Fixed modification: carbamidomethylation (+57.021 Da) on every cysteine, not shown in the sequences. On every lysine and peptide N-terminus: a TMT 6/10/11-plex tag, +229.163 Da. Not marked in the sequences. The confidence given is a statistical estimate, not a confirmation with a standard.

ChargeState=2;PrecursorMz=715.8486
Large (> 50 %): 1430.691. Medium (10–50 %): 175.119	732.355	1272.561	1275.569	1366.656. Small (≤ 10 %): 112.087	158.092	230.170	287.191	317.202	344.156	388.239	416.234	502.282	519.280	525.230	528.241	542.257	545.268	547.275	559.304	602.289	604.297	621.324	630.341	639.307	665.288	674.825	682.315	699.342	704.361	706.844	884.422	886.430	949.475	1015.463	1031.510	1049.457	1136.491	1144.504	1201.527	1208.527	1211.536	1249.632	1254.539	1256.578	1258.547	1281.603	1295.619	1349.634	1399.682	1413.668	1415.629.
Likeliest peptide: GEMGQPGPSGER
Confidence: 99%
Other contenders: none close
Molecular formula: C55[13C]4H96N17[15N]O21S
Monoisotopic mass: 1429.6823 Da
Share of listed intensity explained: 62%
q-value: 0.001
Taxon: Homo sapiens
Precursor neutral mass: 1429.683 Da
Residues the ladder does not order: P8-E11
Marked peaks: immonium R-17 = 112.087 | y_1-17 = 158.092 | y_1 = 175.119 | tag ion = 230.170 | b_1 = 287.191 | y_3-17 = 344.156 | a_2 = 388.239 | b_2 = 416.234 | a_3 = 519.280 | int(PGPSGE) = 525.230 | y_5-17 = 528.241 | y_5 = 545.268 | b_3 = 547.275 | y_6 = 602.289 | b_4 = 604.297 | y_7-17 = 682.315 | y_7 = 699.342 | a_5 = 704.361 | parent-18^2 = 706.844 | b_5 = 732.355 | y_9 = 884.422 | b_7 = 886.430 | y_10 = 1015.463 | y_11 = 1144.504 | b_11 = 1256.578 | parent = 1430.691

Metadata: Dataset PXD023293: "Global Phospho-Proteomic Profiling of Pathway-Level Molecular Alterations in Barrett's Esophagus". The sample is from Homo sapiens. Conditions of this sample: material: esophageal biopsy; multiplexed: Barrett's esophagus, paired adjacent normal and non-Barrett's control biopsies. Digestion: trypsin. MS used: Q Exactive HF-X. Note that fragments of known charge are reported as if singly charged.